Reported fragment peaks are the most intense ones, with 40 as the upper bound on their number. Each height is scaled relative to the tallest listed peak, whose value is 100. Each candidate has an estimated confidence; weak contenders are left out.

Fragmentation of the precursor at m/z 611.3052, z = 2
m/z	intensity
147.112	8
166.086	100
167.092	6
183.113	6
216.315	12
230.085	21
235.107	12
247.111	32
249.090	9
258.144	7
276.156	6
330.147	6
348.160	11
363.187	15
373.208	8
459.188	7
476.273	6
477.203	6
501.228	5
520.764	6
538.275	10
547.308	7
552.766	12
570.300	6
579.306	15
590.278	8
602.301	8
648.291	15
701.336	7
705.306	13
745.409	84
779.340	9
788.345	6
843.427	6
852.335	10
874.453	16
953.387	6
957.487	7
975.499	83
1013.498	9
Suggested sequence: VM[Oxidation]TEPTALSEK, 99%
Molecular formula: C51H88N12O20S
Calculated monoisotopic mass: 1220.5959 Da
Precursor mass error: -0.0 ppm
Share of listed intensity explained: 57%
Backbone bonds with an ion: 8 of 10
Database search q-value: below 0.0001
Taxon: Bos taurus
Neutral mass: 1220.596 Da
Residues whose order the peaks leave open: V1-M2, P5-T6
Peak labels: 147.112: y(1)+, 183.113: b(2)-CH4SO+, 247.111: b(2)+, 249.090: int(M[Oxidation]T), 258.144: y(2)-H2O+, 276.156: y(2)+, 330.147: b(3)-H2O+, 348.160: b(3)+, 363.187: y(3)+, 373.208: y(7)++, 459.188: b(4)-H2O+, 476.273: y(4)+, 477.203: b(4)+, 547.308: y(5)+, 552.766: y(10)-H2O++, 579.306: p-CH4SO++, 602.301: p-H2O++, 745.409: y(7)+, 874.453: y(8)+, 957.487: y(9)-H2O+, 975.499: y(9)+

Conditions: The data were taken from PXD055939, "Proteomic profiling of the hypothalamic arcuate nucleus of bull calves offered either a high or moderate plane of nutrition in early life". The origin of the sample is Bos taurus. The digest was prepared with trypsin. MS2 spectra: HCD, acquired on Q Exactive HF.